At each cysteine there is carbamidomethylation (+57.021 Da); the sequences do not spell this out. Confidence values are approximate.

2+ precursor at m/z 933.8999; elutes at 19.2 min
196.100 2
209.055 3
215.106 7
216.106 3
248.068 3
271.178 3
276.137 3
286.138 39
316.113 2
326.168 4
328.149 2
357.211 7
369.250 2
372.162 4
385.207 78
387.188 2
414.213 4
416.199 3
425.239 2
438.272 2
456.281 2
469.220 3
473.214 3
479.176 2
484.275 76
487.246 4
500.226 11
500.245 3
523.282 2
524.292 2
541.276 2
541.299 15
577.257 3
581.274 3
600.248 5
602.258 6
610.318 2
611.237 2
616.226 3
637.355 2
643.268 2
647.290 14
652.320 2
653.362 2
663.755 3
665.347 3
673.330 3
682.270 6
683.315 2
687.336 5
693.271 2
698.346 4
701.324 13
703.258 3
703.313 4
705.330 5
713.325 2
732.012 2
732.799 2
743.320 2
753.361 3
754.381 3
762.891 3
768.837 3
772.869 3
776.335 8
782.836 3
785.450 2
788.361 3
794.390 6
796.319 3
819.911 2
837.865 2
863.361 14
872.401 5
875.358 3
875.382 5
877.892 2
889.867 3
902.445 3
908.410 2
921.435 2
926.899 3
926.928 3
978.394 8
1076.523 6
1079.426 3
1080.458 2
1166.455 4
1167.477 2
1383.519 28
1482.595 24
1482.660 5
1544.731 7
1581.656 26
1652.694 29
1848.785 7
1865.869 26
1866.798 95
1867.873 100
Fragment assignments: 276.14 y2 +WA; 500.23 y4 +SH; 647.29 y5 +F; 776.34 y6 +E; 863.36 y7 +S; 978.39 y8 +D; 1079.43 y9 +T; 1166.46 y10 +S; 663.76 y11^2+ +C; 1383.52 y12 +G; 1482.60 y13 +V; 1581.66 y14 +V; 1652.69 y15 +A; 215.11 b2 +DV; 286.14 b3 +A; 385.21 b4 +V; 484.28 b5 +V; 541.30 b6 +G; 701.32 b7 +C; 788.36 b8 +S; 732.80 y13-H2O^2+; 523.28 b6-H2O; 683.32 b7-H2O; 357.21 a4; 456.28 a5; 673.33 a7; 1866.80 precursor; 248.07 internal CS; 369.25 internal VAVV; 479.18 internal DSEF
Call: DVAVVGCSTDSEFSHWA 99%
Modified residues: only the fixed ones; Molecular formula: C80H115N21O29S; Precursor mass error: -2.0 ppm; Matched intensity: 61%; Cleavages seen: 13 of 16; Protein match: Alkyl hydroperoxide reductase/ Thiol specific antioxidant/ Mal allergen (Amuc_1321, B2UKM2); Protein's organism: Akkermansia muciniphila; Specificity: one end was not made by the enzyme

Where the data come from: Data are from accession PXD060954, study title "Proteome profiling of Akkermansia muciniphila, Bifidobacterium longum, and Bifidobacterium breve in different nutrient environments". Organism of origin: Akkermansia muciniphila ATCC BAA-835. The sample: strain: ATCC BAA-835; treatment: monoculture; medium: BHI base medium; material: cell pellet; time: 24 h. Digestion was done with trypsin. For these measurements the instrument was timsTOF Pro.